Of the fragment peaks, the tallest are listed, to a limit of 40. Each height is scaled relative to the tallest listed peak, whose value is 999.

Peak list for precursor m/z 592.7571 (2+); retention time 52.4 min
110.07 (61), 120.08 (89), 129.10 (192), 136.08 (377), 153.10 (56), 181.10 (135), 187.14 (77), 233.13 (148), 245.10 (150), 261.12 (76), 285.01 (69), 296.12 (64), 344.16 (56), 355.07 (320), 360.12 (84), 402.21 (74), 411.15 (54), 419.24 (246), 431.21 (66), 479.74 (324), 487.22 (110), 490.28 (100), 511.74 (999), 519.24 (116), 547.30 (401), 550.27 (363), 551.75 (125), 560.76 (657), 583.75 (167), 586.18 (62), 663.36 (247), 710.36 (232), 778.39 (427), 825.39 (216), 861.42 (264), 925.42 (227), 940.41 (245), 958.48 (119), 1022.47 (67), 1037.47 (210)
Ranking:
1. M[Oxidation]PDDYGAPRF, probability 0.99
Mods: oxidation on M1; Formula: C52H73N13O17S; Mass error: +2.4 ppm; Backbone bonds with an ion: 7 of 9; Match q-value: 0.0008; From protein: rRNA-processing protein FCF1 homolog (FCF1, Q9Y324); Protein positions: 189-198; Organism: Homo sapiens; Precursor neutral mass: 1183.500 Da
Interpreted peaks: 120.08 -> imm F; 136.08 -> imm Y; 181.10 -> b2-CH4SO; 245.10 -> b2; 296.12 -> b3-CH4SO; 360.12 -> b3; 402.21 -> y3-NH3; 411.15 -> b4-CH4SO; 419.24 -> y3; 490.28 -> y4; 519.24 -> y9 2+; 547.30 -> y5; 560.76 -> precursor-CH4SO 2+; 583.75 -> precursor-H2O 2+; 710.36 -> y6; 825.39 -> y7; 940.41 -> y8; 1037.47 -> y9

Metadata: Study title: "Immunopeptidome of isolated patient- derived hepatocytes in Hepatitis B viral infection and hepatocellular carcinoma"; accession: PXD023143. Organism of origin: Homo sapiens. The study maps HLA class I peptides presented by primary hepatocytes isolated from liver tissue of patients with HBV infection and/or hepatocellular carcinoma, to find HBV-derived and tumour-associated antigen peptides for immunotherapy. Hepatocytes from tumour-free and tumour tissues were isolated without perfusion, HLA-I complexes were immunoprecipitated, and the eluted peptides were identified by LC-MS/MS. Was there a digestion step? No, the peptides were measured without protease treatment. These are HCD spectra acquired on Orbitrap Fusion Lumos.